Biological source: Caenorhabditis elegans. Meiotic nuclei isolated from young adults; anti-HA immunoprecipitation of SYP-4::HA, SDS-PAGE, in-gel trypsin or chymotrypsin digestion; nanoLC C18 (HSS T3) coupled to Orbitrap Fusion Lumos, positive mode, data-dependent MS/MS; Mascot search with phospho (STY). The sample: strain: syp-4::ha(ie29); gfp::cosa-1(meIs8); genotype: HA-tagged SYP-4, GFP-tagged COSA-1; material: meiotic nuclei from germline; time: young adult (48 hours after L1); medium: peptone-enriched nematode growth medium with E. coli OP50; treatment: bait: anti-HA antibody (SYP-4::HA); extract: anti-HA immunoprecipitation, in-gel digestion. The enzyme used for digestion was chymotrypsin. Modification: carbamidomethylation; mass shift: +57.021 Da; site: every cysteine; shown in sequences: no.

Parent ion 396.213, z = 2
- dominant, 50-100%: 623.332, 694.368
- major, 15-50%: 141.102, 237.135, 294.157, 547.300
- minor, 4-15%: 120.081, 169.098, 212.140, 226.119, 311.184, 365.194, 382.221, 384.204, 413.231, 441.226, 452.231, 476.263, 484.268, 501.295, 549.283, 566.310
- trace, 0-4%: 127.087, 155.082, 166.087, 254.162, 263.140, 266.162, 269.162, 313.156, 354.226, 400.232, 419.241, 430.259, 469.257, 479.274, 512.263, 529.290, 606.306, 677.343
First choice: PAGPRFF
Conf.: 0.99
Mods: none
Formula: C39H54N10O8
Calculated monoisotopic mass: 790.4126 Da
Bonds covered: 6 of 6
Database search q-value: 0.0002
Protein: Complex I-B14.7 (nduf-11, Q17512)
Position in protein: 158-164
Neutral mass: 790.411 Da
Residues the ladder does not order: none
Peak assignments: 166.087 (y1 +F); 313.156 (y2 +F); 469.257 (y3 +R); 566.310 (y4 +P); 623.332 (y5 +G); 694.368 (y6 +A); 169.098 (b2 +PA); 226.119 (b3 +G); 479.274 (b5 +PR); 452.231 (y3-NH3); 549.283 (y4-NH3); 606.306 (y5-NH3); 677.343 (y6-NH3); 141.102 (a2); 127.087 (internal GP-CO); 155.082 (internal GP); 254.162 (internal PR); 311.184 (internal GPR); 382.221 (internal AGPR); 120.081 (imm. F)